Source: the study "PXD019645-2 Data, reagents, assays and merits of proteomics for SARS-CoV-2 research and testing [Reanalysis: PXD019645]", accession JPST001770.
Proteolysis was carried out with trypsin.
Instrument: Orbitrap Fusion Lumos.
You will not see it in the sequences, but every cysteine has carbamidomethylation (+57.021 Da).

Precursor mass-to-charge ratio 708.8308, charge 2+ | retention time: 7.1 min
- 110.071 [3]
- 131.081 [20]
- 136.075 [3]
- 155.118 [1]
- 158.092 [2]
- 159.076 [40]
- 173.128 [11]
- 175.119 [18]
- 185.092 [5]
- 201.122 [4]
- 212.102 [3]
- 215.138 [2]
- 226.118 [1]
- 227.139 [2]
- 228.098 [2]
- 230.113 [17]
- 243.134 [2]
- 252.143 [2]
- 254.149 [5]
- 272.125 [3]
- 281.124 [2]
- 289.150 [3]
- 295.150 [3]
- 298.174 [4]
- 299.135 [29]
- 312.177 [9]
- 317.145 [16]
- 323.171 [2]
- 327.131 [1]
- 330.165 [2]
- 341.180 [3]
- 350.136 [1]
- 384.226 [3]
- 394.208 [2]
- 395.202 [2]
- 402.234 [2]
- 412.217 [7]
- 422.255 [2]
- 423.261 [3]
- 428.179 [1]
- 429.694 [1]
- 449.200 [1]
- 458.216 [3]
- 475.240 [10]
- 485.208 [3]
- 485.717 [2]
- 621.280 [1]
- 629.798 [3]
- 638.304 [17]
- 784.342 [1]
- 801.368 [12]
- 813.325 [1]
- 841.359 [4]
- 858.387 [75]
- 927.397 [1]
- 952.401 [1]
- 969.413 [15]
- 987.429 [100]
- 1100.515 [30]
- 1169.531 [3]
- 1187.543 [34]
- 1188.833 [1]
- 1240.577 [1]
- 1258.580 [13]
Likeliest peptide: SAASIEGYYYHR
Chance of being right: 0.99
Other candidates: nothing close
Mods: none
Chemical formula: C64H89N17O20
Calculated monoisotopic mass: 1415.6470 Da
Precursor error: +0.0 ppm
Share of listed intensity explained: 90%
Cleavages seen: 10 of 11
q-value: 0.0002
Precursor neutral mass: 1415.647 Da
Peak assignments:
mz,ion
175.12,y1
312.18,y2
475.24,y3
638.30,y4
801.37,y5
858.39,y6
429.69,y6^2
987.43,y7
1100.52,y8
1187.54,y9
1258.58,y10
629.80,y10^2
159.08,b2
230.11,b3
317.15,b4
158.09,y1-NH3
295.15,y2-NH3
458.22,y3-NH3
621.28,y4-NH3
784.34,y5-NH3
841.36,y6-NH3
969.41,y7-H2O
1169.53,y9-H2O
1240.58,y10-H2O
212.10,b3-H2O
299.14,b4-H2O
412.22,b5-H2O
131.08,a2
289.15,a4
173.13,internal SI-CO
201.12,internal SI
215.14,internal IE-CO
243.13,internal IE
327.13,internal YY
330.17,internal SIE
350.14,internal EGY
110.07,imm H
136.08,imm Y